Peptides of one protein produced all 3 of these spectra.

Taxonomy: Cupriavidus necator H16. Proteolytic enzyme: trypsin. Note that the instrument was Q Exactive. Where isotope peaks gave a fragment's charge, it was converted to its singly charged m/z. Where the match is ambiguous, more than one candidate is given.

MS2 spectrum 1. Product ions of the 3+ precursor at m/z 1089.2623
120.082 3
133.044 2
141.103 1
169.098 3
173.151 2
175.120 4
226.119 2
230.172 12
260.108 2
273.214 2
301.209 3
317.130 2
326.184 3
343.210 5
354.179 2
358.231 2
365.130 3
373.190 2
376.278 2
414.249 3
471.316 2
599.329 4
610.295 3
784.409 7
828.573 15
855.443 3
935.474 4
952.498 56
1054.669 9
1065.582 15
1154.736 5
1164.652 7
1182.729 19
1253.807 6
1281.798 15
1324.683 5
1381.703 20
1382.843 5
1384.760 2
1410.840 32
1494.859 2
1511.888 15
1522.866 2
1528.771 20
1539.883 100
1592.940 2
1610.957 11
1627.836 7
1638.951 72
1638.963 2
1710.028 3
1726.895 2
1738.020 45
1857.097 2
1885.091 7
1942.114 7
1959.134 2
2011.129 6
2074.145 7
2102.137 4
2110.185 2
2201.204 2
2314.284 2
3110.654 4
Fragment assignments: 175.120 = y1 | 343.210 = y3 | 414.249 = y4 | 599.329 = y6 | 784.409 = y8 | 855.443 = y9 | 952.498 = y10 | 1065.582 = y11 | 1164.652 = y12 | 1324.683 = y13 | 1381.703 = y14 | 1528.771 = y15 | 1627.836 = y16 | 301.209 = b1 | 358.231 = b2 | 471.316 = b3 | 828.573 = b4 | 1054.669 = b6 | 1182.729 = b7 | 1281.798 = b8 | 1410.840 = b9 | 1539.883 = b10 | 1638.951 = b11 | 1738.020 = b12 | 1885.091 = b13 | 1942.114 = b14 | 2102.137 = b15 | 2201.204 = b16 | 2314.284 = b17 | 326.184 = y3-17 | 935.474 = y10-17 | 1522.866 = b10-17 | 273.214 = a1 | 1154.736 = a7 | 1253.807 = a8 | 1382.843 = a9 | 1511.888 = a10 | 1610.957 = a11 | 1710.028 = a12 | 1857.097 = a13 | 2074.145 = a15 | 141.103 = int(PA-28) | 169.098 = int(PA) | 226.119 = int(PAG) | 260.108 = int(C[+57.0215]V) | 317.130 = int(GC[+57.0215]V) | 354.179 = int(PAGQ) | 365.130 = int(FGC[+57.0215]) | 373.190 = int(C[+57.0215]VL) | 120.082 = imm(F) | 133.044 = imm(C(cam)) | 230.172 = tag ion
Possible peptides:
  [+229.1629]-AGLK[+229.1629]PEQVEEVVFGC[+57.0215]VLPAGQGQAPAR (confident)

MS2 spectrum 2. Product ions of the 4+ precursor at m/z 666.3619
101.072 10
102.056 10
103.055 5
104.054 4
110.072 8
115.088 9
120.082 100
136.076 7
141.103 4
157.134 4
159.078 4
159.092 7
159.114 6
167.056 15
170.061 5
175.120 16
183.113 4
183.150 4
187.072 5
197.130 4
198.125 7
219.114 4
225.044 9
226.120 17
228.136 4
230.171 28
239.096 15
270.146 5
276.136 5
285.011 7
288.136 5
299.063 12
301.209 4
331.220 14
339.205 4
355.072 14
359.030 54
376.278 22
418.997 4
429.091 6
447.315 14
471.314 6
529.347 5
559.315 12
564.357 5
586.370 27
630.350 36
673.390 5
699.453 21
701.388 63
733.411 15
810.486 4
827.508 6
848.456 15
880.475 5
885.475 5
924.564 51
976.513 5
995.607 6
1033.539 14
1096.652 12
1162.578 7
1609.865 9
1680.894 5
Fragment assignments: 175.120 = y1 | 529.347 = y5 | 586.370 = y6 | 699.453 = y7 | 827.508 = y8 | 924.564 = y9 | 995.607 = y10 | 1096.652 = y11 | 331.220 = b1 | 559.315 = b3 | 630.350 = b4 | 701.388 = b5 | 848.456 = b6 | 976.513 = b7 | 1033.539 = b8 | 1162.578 = b9 | 810.486 = y8-17 | 673.390 = a5 | 159.078 = int(AS) | 187.072 = int(GE) | 198.125 = int(PQ-28) | 219.114 = int(AF) | 226.120 = int(PQ) | 228.136 = int(GAV) | 270.146 = int(TAP) | 276.136 = int(FQ) | 339.205 = int(PQL) | 101.072 = imm(Q) | 102.056 = imm(E) | 104.054 = imm(M) | 120.082 = imm(F) | 230.171 = tag ion
Possible peptides:
  [+229.1629]-TPMAAFQGEFASVTAPQLGAVAIR (confident)

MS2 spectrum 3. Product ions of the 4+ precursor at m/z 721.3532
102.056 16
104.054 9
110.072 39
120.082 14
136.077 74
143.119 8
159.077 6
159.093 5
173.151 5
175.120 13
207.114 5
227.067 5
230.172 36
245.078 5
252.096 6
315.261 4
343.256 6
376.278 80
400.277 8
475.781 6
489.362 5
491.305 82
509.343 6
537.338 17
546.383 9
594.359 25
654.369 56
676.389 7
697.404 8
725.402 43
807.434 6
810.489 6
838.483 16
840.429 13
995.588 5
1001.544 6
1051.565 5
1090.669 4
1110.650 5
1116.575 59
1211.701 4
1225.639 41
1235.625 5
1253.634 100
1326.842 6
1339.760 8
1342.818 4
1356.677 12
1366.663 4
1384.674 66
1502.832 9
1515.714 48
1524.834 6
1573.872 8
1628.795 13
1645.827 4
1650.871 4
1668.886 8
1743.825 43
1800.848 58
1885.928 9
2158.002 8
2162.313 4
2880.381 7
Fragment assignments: 376.278 = y1 | 491.305 = y2 | 654.369 = y3 | 840.429 = y5 | 343.256 = b1 | 400.277 = b2 | 537.338 = b3 | 594.359 = b4 | 725.402 = b5 | 838.483 = b6 | 1001.544 = b7 | 1116.575 = b8 | 1253.634 = b9 | 1384.674 = b10 | 1515.714 = b11 | 1628.795 = b12 | 1743.825 = b13 | 1800.848 = b14 | 2158.002 = b17 | 1235.625 = b9-18 | 1366.663 = b10-18 | 315.261 = a1 | 509.343 = a3 | 697.404 = a5 | 810.489 = a6 | 1225.639 = a9 | 1356.677 = a10 | 227.067 = int(ED-18) | 245.078 = int(ED) | 102.056 = imm(E) | 104.054 = imm(M) | 110.072 = imm(H) | 136.077 = imm(Y) | 230.172 = tag ion
Possible peptides:
  [+229.1629]-IGHGMIYDHMMLDGLEDAYDK[+229.1629] (confident)

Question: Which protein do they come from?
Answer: Acetyl-CoA C-acyltransferase (H16_A0170, Q0KF99).

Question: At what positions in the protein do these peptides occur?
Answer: TPMAAFQGEFASVTAPQLGAVAIR (12-35), AGLKPEQVEEVVFGCVLPAGQGQAPAR (41-67), IGHGMIYDHMMLDGLEDAYDK (134-154).

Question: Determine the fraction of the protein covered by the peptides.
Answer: Residues covered: 72; residues in the protein: 392; coverage: 18%.